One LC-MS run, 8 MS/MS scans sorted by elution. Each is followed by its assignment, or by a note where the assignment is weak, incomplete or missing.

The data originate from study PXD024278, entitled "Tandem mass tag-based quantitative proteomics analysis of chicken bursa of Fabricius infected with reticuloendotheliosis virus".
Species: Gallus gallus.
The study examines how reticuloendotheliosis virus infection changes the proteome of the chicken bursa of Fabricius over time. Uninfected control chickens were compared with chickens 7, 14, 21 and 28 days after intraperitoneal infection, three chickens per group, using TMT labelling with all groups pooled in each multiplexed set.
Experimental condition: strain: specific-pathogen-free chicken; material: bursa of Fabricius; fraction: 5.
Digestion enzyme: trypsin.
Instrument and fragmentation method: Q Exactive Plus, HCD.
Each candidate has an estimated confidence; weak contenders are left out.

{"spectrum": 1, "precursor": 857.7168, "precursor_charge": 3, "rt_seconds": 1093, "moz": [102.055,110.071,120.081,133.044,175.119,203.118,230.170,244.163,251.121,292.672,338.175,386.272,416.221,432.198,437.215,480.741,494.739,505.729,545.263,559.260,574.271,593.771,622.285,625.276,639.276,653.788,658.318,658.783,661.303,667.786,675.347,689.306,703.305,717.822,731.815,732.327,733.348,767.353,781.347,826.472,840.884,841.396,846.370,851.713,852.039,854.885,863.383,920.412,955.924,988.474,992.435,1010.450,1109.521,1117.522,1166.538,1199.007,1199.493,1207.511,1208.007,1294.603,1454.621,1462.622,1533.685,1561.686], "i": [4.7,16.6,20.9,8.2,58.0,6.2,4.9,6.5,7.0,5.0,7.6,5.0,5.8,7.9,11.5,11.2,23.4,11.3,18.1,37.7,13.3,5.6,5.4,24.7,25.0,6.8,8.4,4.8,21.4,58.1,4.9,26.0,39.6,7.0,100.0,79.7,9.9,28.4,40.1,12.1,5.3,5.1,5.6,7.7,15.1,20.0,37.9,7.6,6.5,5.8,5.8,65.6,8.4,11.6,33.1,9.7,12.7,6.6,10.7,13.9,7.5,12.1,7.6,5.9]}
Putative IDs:
#1 [TMT6plex]-REC[Carbamidomethyl]PSEEC[Carbamidomethyl]GAGVFMASHFDR, 99%
Modified residues: a TMT 6/10/11-plex tag on the N-terminus, carbamidomethylation on C3 and carbamidomethylation on C8 | Chemical formula: C104[13C]4H164N31[15N]O35S3 | Calculated monoisotopic mass: 2570.1304 Da
Fragment annotation:
102.06,Imm-E
110.07,Imm-H
120.08,Imm-F
133.04,Imm-C(cam)
175.12,y1
230.17,intact tag
338.18,b3^2
386.27,b1
432.20,y7^2
437.22,y3
494.74,b6^2
505.73,y8^2
559.26,b7^2
574.27,y4
639.28,b8^2
658.32,b3-NH3
658.78,b9-H2O^2
661.30,y5
667.79,b9^2
675.35,b3
703.31,b10^2
731.82,b11^2
781.35,b12^2
851.71,precursor-H2O^3
852.04,precursor-NH3^3
854.89,b13^2
863.38,y7
920.41,b14^2
955.92,b15^2
988.47,b6
992.44,y8-H2O
1010.45,y8
1109.52,y9
1117.52,b7
1166.54,y10
1199.01,b19^2
1294.60,y12
1454.62,y13
1462.62,b11
1561.69,b12

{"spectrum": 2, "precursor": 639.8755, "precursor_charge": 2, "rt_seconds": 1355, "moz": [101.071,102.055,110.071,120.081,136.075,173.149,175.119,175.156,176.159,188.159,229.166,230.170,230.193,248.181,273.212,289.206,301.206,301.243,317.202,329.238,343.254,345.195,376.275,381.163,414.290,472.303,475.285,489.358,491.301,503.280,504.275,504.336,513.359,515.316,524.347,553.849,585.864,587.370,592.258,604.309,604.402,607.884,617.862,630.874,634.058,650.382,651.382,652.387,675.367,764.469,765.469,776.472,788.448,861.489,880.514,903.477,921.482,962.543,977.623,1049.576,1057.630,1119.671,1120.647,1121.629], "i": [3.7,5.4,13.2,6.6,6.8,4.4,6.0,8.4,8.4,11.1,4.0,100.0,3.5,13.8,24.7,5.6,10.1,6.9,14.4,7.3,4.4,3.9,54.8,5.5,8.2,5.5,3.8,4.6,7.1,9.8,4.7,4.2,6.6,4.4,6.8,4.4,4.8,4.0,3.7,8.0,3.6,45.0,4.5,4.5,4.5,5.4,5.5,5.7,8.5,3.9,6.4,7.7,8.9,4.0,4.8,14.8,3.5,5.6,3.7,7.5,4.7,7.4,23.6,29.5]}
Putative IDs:
#1 [TMT6plex]-SWTALDK[TMT6plex], 65%
Fragment annotation:
230.17,intact tag
289.21,a1
317.20,b1
376.28,y1
475.29,a2
491.30,y2
503.28,b2
630.87,precursor-H2O^2
675.37,b4
776.47,y5
788.45,b5
903.48,b6
962.54,y6

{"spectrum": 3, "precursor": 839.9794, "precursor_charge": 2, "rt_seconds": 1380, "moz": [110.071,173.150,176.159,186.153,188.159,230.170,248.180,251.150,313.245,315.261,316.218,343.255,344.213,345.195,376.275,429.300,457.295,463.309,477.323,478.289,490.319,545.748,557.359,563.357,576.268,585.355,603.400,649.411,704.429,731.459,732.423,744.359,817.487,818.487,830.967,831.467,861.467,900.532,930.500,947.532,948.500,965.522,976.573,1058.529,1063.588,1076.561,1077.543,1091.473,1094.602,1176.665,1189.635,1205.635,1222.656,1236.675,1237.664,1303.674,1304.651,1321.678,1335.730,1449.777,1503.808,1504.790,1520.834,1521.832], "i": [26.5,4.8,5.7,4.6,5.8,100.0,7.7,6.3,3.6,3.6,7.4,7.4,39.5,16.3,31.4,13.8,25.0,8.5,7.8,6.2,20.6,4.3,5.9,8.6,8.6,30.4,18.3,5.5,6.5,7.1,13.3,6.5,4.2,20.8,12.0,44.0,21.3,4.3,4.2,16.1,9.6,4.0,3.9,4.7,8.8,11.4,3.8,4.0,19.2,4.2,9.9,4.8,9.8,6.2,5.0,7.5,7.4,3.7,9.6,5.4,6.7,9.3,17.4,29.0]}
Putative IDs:
#1 [TMT6plex]-NLQFESQLNK[TMT6plex], 99%
Modified residues: a TMT 6/10/11-plex tag on the N-terminus and a TMT 6/10/11-plex tag on K10 | Chemical formula: C69[13C]8H125N17[15N]2O22 | Calculated monoisotopic mass: 1677.9456 Da
Fragment annotation:
230.17,intact tag
316.22,a1
344.21,b1
376.28,y1
429.30,a2
457.30,b2
490.32,y2
557.36,a3
585.36,b3
603.40,y3
704.43,a4
731.46,y4
732.42,b4
818.49,y5
830.97,precursor-H2O^2
831.47,precursor-NH3^2
861.47,b5
947.53,y6
948.50,b6
1076.56,b7
1094.60,y7
1189.64,b8
1205.64,y8-NH3
1222.66,y8
1303.67,b9
1335.73,y9

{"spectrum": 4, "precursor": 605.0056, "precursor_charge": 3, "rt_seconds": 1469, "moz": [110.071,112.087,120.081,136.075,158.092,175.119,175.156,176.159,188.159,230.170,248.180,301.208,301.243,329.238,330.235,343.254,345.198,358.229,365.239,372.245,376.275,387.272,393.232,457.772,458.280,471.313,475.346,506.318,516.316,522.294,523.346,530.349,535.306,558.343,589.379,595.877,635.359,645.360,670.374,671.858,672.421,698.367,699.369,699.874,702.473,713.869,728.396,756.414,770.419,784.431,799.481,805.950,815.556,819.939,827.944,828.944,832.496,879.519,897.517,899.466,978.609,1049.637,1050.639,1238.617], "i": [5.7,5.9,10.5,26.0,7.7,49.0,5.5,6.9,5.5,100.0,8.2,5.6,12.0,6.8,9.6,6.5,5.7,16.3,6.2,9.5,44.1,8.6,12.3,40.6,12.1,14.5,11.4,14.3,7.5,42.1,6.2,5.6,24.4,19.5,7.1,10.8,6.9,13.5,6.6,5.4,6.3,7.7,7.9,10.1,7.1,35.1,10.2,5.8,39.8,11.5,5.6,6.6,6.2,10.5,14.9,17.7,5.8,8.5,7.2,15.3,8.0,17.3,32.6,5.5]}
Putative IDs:
#1 [TMT6plex]-QLSPDELREELVR, 99%
Modified residues: a TMT 6/10/11-plex tag on the N-terminus | Chemical formula: C75[13C]4H134N21[15N]O26 | Calculated monoisotopic mass: 1811.9944 Da
Fragment annotation:
112.09,Imm-R-NH3
158.09,y1-NH3
175.12,y1
230.17,intact tag
330.24,a1
358.23,b1
387.27,y3
457.77,y7^2
471.31,b2
516.32,y4
522.29,y8^2
530.35,a3
558.34,b3
645.36,y5
671.86,y11^2
713.87,b10^2
728.40,y12^2
770.42,b5
784.43,y6-NH3
819.94,b12^2
897.52,y7-NH3
899.47,b6
1238.62,y10-NH3

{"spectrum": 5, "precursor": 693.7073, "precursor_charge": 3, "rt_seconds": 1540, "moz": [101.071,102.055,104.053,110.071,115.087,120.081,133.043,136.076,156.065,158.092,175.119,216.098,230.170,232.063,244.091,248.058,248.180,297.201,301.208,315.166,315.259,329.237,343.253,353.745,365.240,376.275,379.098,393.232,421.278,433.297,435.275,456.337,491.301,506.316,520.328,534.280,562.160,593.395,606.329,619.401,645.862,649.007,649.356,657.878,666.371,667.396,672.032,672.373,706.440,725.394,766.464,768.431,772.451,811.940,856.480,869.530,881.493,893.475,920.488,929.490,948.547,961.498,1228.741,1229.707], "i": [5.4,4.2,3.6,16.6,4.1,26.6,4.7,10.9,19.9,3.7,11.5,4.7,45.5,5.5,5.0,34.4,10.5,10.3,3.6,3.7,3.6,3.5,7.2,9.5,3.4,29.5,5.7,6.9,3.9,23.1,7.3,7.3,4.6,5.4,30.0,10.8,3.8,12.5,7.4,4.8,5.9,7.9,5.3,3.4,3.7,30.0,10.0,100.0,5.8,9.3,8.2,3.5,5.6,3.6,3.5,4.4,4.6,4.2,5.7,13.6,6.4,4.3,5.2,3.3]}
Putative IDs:
#1 [TMT6plex]-YLLSLEGERPALM[Oxidation]GER, 90%
Modified residues: a TMT 6/10/11-plex tag on the N-terminus and oxidation on M13 | Chemical formula: C88[13C]4H152N23[15N]O28S | Calculated monoisotopic mass: 2078.1033 Da
Fragment annotation:
102.06,Imm-E
104.05,Imm-M
136.08,Imm-Y
158.09,y1-NH3
175.12,y1
230.17,intact tag
365.24,a1
393.23,b1
506.32,b2
619.40,b3
645.86,b9^2
672.37,precursor-CH4SO^3
706.44,b4
725.39,y7-CH4SO
881.49,y8-CH4SO
948.55,b6

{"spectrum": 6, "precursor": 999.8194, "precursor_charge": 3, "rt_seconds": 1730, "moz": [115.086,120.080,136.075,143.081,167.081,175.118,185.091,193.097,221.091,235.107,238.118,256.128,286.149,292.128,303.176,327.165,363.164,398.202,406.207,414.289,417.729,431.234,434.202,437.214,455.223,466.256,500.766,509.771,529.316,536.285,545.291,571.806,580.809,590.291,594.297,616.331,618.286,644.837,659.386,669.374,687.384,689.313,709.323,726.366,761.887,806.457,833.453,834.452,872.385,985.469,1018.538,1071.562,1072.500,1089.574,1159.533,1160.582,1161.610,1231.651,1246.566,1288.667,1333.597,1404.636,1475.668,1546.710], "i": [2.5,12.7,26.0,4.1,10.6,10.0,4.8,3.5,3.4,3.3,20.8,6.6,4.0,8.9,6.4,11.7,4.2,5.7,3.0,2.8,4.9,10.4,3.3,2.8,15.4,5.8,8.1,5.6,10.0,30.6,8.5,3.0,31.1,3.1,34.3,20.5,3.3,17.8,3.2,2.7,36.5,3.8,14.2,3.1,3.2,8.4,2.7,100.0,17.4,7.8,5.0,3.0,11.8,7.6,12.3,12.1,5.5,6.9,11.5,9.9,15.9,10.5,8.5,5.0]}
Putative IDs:
#1 [TMT6plex]-LADSAFPSAAAGYAAASSSSLYDYQQR, 99%
Modified residues: a TMT 6/10/11-plex tag on the N-terminus | Chemical formula: C129[13C]4H198N33[15N]O45 | Calculated monoisotopic mass: 2996.4355 Da
Fragment annotation:
115.09,int(AA-CO)
120.08,Imm-F
136.08,Imm-Y
143.08,int(AA)
167.08,int(PS-H2O)
175.12,y1
185.09,int(PS)
193.10,int(GY-CO)
221.09,int(GY)
235.11,int(YA)
238.12,int(PSA-H2O)
256.13,int(PSA)
286.15,y2-NH3
292.13,int(YQ)
303.18,y2
327.17,int(PSAA)
363.16,int(AAGY)
398.20,int(PSAAA)
414.29,b2
431.23,y3
455.22,int(PSAAAG)
529.32,b3
594.30,y4
659.39,a5
669.37,b5-H2O
687.38,b5
709.32,y5
806.46,a6
834.45,b6
872.39,y6
985.47,y7
1018.54,b8
1071.56,b9-H2O
1072.50,y8
1089.57,b9
1159.53,y9
1231.65,b11
1246.57,y10
1288.67,b12
1333.60,y11
1404.64,y12
1475.67,y13
1546.71,y14

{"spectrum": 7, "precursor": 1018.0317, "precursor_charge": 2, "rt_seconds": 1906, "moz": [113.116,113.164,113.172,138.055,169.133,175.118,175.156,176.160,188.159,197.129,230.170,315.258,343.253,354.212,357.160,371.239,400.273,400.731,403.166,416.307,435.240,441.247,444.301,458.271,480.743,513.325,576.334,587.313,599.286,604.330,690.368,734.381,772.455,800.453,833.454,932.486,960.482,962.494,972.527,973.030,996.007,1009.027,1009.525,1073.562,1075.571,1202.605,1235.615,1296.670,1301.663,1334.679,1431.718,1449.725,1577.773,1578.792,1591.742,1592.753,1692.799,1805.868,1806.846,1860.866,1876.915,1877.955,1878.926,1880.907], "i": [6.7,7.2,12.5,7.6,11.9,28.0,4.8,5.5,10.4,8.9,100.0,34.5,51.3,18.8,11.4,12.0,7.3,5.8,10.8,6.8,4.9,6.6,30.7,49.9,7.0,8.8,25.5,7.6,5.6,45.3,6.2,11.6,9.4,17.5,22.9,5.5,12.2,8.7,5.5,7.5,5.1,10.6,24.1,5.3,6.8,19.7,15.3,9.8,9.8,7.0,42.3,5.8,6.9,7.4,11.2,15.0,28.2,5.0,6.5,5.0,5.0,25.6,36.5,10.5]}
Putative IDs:
#1 [TMT6plex]-LTC[Carbamidomethyl]PVC[Carbamidomethyl]LEVFESPVR, 99%
Modified residues: a TMT 6/10/11-plex tag on the N-terminus, carbamidomethylation on C3 and carbamidomethylation on C6 | Chemical formula: C87[13C]4H148N21[15N]O26S2 | Calculated monoisotopic mass: 2034.0481 Da
Fragment annotation:
169.13,int(PV-CO)
175.12,y1
197.13,int(PV)
230.17,intact tag
315.26,a1
343.25,b1
354.21,y3-NH3
357.16,int(C[Carbamidomethyl]PV)
371.24,y3
403.17,int(C[Carbamidomethyl]LE)
416.31,a2
441.25,y4-NH3
444.30,b2
458.27,y4
576.33,a3
587.31,y5
599.29,int(PVC[Carbamidomethyl]LE)
604.33,b3
734.38,y6
772.46,a5
800.45,b5
833.45,y7
932.49,a6
960.48,b6
962.49,y8
1009.03,precursor-H2O^2
1009.53,precursor-NH3^2
1073.56,b7
1075.57,y9
1202.61,b8
1235.62,y10
1301.66,b9
1334.68,y11
1431.72,y12
1577.77,b11
1591.74,y13
1592.75,y13 M+1
1692.80,y14

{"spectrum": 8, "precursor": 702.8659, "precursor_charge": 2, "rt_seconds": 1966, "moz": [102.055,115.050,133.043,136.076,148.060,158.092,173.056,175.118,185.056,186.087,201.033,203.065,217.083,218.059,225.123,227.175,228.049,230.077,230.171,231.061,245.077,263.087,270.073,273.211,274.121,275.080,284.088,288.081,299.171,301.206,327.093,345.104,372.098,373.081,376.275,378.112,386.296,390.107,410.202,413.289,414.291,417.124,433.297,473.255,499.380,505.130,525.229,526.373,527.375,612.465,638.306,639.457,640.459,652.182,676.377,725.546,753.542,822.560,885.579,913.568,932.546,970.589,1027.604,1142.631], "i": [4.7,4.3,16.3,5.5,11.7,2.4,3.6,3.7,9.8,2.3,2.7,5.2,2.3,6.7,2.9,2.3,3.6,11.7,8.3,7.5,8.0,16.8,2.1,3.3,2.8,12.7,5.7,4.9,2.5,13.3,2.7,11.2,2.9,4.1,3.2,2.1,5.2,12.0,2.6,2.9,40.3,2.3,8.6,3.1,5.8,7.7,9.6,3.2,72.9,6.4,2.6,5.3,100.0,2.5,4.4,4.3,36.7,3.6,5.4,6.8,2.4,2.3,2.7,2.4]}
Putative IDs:
#1 [TMT6plex]-ALLLLC[Carbamidomethyl]GGDDE, 99%
Modified residues: a TMT 6/10/11-plex tag on the N-terminus and carbamidomethylation on C6 | Chemical formula: C57[13C]4H102N13[15N]O21S | Calculated monoisotopic mass: 1403.7169 Da
Fragment annotation:
102.06,Imm-E
115.05,int(GG)
133.04,Imm-C(cam)
148.06,y1
173.06,int(GD)
203.07,int(DD-CO)
218.06,int(C[Carbamidomethyl]G)
227.18,int(LL)
230.08,int(GGD)
230.17,intact tag
231.06,int(DD)
245.08,y2-H2O
263.09,y2
273.21,a1
274.12,int(LC[Carbamidomethyl])
275.08,int(C[Carbamidomethyl]GG)
288.08,int(GDD)
301.21,b1
345.10,int(GGDD)
378.11,y3
386.30,a2
390.11,int(C[Carbamidomethyl]GGD)
414.29,b2
417.12,y4-H2O
499.38,a3
527.38,b3
612.47,a4
640.46,b4
652.18,y6
725.55,a5
753.54,b5
885.58,a6
913.57,b6
970.59,b7
1027.60,b8
1142.63,b9